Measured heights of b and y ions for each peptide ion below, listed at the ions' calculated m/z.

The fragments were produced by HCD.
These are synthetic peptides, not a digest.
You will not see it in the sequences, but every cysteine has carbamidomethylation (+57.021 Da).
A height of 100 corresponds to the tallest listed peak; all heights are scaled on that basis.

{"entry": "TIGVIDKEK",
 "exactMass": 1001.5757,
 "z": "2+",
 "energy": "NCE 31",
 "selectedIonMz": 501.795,
 "Mz": [147.113, 215.139, 272.160, 276.155, 316.684, 366.219, 371.229, 394.729, 404.250, 451.271, 519.277, 599.340, 632.361, 731.430, 788.451, 856.477, 901.535],
 "I": [2, 19, 10, 2, 1, 1, 3, 6, 9, 5, 8, 1, 19, 5, 100, 1, 2],
 "assignment": ["y1+", "b2+", "b3+", "y2+", "y5++", "y6++", "b4+", "y7++", "y3+", "y8++", "y4+", "b6+", "y5+", "y6+", "y7+", "b8+", "y8+"]}

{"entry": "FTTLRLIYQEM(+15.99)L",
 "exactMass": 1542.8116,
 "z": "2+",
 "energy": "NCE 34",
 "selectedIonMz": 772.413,
 "Mz": [132.102, 249.123, 279.137, 366.724, 408.180, 504.797, 536.238, 568.827, 619.356, 633.348, 699.302, 732.440, 845.524, 1008.588, 1081.571, 1136.646, 1194.655, 1265.689, 1295.703, 1412.724],
 "I": [8, 17, 65, 2, 16, 3, 4, 3, 52, 5, 5, 46, 100, 73, 4, 58, 3, 60, 5, 3],
 "assignment": ["y1+", "b2+", "y2+", "b6++", "y3+", "b8++", "y4+", "b9++", "b5+", "b10++", "y5+", "b6+", "b7+", "b8+", "y8+", "b9+", "y9+", "b10+", "y10+", "b11+"]}

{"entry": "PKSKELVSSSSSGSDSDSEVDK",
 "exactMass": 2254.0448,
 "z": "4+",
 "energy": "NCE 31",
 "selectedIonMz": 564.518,
 "Mz": [147.113, 226.155, 262.140, 361.208, 390.175, 391.742, 435.258, 490.251, 565.806, 577.283, 609.322, 637.833, 681.349, 683.409, 692.310, 738.862, 779.342, 782.477, 894.369, 956.541, 981.401],
 "I": [81, 60, 44, 43, 17, 50, 13, 28, 29, 100, 14, 37, 25, 15, 74, 39, 94, 35, 41, 13, 12],
 "assignment": ["y1+", "b2+", "y2+", "y3+", "y7++", "b7++", "b8++", "y4+", "b11++", "y5+", "b12++", "b13++", "b14++", "b6+", "y6+", "b15++", "y7+", "b7+", "y8+", "b9+", "y9+"]}

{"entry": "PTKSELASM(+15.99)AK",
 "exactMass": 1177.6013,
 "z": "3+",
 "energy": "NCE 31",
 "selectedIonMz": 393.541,
 "Mz": [147.113, 199.108, 218.150, 327.203, 414.235, 452.217, 490.758, 523.254, 541.282, 636.339, 852.413],
 "I": [28, 16, 18, 14, 11, 78, 16, 100, 18, 18, 46],
 "assignment": ["y1+", "b2+", "y2+", "b3+", "b4+", "y4+", "y9++", "y5+", "y10++", "y6+", "y8+"]}

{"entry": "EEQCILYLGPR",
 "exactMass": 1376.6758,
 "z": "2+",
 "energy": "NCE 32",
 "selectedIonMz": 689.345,
 "Mz": [175.119, 259.092, 272.172, 329.193, 387.151, 442.277, 496.273, 547.182, 560.303, 605.341, 660.266, 718.425, 773.350, 831.509, 991.539, 1119.598],
 "I": [5, 8, 10, 53, 7, 38, 1, 5, 1, 74, 3, 100, 2, 47, 57, 19],
 "assignment": ["y1+", "b2+", "y2+", "y3+", "b3+", "y4+", "y8++", "b4+", "y9++", "y5+", "b5+", "y6+", "b6+", "y7+", "y8+", "y9+"]}

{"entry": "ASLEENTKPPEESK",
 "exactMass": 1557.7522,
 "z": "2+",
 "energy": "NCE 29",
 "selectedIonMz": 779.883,
 "Mz": [147.113, 159.076, 234.145, 363.187, 401.203, 492.230, 530.246, 579.786, 589.283, 644.307, 686.336, 700.849, 744.365, 745.336, 814.430, 873.431, 915.478, 970.484, 1029.521, 1158.564, 1287.606, 1325.622],
 "I": [6, 2, 15, 4, 9, 2, 7, 8, 10, 10, 100, 16, 9, 12, 11, 10, 8, 3, 14, 13, 8, 5],
 "assignment": ["y1+", "b2+", "y2+", "y3+", "b4+", "y4+", "b5+", "y10++", "y5+", "y11++", "y6+", "y12++", "y13++", "b7+", "y7+", "b8+", "y8+", "b9+", "y9+", "y10+", "y11+", "b12+"]}

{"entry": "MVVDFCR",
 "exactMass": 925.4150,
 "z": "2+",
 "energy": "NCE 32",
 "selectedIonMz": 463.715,
 "Mz": [175.119, 231.116, 330.185, 335.150, 348.660, 445.212, 482.218, 597.245, 696.313, 795.382],
 "I": [7, 24, 1, 3, 1, 1, 44, 36, 100, 21],
 "assignment": ["y1+", "b2+", "b3+", "y2+", "y5++", "b4+", "y3+", "y4+", "y5+", "y6+"]}

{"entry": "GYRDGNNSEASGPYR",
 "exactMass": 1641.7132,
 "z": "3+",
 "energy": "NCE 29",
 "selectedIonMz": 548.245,
 "Mz": [175.119, 218.121, 221.092, 246.632, 290.148, 325.666, 338.182, 377.193, 389.167, 432.683, 435.235, 492.257, 497.205, 532.723, 549.242, 576.239, 579.289, 650.326, 663.284, 711.821, 777.327, 779.368, 864.359, 866.400, 993.402, 1064.439],
 "I": [4, 5, 1, 2, 5, 2, 2, 5, 5, 11, 17, 43, 6, 2, 2, 2, 81, 100, 15, 2, 23, 40, 11, 9, 9, 2],
 "assignment": ["y1+", "y3++", "b2+", "y4++", "y5++", "y6++", "y2+", "b3+", "b7++", "b8++", "y3+", "y4+", "b9++", "b10++", "b5+", "b11++", "y5+", "y6+", "b6+", "y13++", "b7+", "y7+", "b8+", "y8+", "b9+", "b10+"]}

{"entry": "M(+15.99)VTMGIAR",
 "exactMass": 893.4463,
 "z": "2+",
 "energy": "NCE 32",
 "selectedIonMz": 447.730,
 "Mz": [175.119, 246.156, 247.111, 348.159, 359.240, 416.262, 547.302, 648.350, 747.418],
 "I": [20, 8, 18, 9, 4, 36, 34, 100, 12],
 "assignment": ["y1+", "y2+", "b2+", "b3+", "y3+", "y4+", "y5+", "y6+", "y7+"]}